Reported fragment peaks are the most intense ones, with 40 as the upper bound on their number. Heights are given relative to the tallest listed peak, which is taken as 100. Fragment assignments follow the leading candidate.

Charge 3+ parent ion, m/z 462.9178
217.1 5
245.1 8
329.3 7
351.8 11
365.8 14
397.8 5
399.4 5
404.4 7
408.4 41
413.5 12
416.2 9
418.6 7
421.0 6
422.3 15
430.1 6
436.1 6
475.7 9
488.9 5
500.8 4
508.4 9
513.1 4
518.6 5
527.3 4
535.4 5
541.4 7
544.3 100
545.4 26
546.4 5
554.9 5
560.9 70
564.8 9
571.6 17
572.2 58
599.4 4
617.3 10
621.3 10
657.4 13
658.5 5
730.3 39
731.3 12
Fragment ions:
217.1: a2
245.1: b2
329.3: y5++
365.8: b6++
416.2: y3
422.3: b7++
527.3: y4-NH3
544.3: y4
545.4: y4 isotope
564.8: b9++
572.2: y9++
617.3: b5
621.3: b10++
657.4: y5
658.5: y5 isotope
730.3: b6
731.3: b6 isotope
ID: DEKPM(ox)IIQRLQ - 0.99
PTMs: oxidation on M5
Chemical formula: C59H103N17O19S
Monoisotopic mass: 1385.7337 Da
Mass error: -1.5 ppm
Intensity explained: 57%
Backbone bonds with an ion: 7 of 10
Order not shown by the fragments: D1-E2, K3-M5

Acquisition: The sample derives from Schizosaccharomyces pombe OY26. Conditions of this sample: strain: oy26; material: whole cell lysate; extract: in-gel digest with AspN. Cleavage enzyme: Asp-N. Measured on LTQ Orbitrap Elite (CID). Expect fragment mass errors of up to 0.5 m/z.